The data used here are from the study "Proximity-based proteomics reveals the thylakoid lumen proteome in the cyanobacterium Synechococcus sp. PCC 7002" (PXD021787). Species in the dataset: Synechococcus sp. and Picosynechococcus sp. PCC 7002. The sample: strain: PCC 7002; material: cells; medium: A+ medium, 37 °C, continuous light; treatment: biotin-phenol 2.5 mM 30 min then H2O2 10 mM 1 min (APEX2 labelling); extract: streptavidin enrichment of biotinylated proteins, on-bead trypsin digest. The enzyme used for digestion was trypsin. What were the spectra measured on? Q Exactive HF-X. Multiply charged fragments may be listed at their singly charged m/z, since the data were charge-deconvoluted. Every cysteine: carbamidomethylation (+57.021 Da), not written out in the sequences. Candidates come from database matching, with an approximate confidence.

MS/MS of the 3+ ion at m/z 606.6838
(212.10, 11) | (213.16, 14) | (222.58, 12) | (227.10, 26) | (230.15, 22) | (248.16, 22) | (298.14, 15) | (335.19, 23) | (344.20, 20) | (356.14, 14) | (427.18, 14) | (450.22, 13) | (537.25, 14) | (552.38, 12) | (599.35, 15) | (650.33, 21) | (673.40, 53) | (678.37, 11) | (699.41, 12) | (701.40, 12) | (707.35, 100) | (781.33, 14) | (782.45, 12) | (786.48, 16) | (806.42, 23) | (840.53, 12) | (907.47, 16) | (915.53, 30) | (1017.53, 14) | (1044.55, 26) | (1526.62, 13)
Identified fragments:
| m/z | ion |
|---|---|
| 248.16 | y2 +TK |
| 335.19 | y3 +S |
| 450.22 | y4 +D |
| 537.25 | y5 +S |
| 650.33 | y6 +L |
| 707.35 | y7 +G |
| 806.42 | y8 +V |
| 907.47 | y9 +T |
| 213.16 | b2 +VI |
| 840.53 | b8 |
| 230.15 | y2-H2O |
| 1017.53 | y11-H2O |
| 344.20 | int(PVF) |
Interpretation: VIKPVFVGATVGLSDSTK
Probability: 0.99
Mods: none
Bonds covered: 10 of 17
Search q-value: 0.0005
Protein: S-adenosylmethionine synthase (metK, B1XPB0)
Precursor neutral mass: 1817.030 Da
Residues whose order the peaks leave open: V1-I2, K3-G8, T17-K18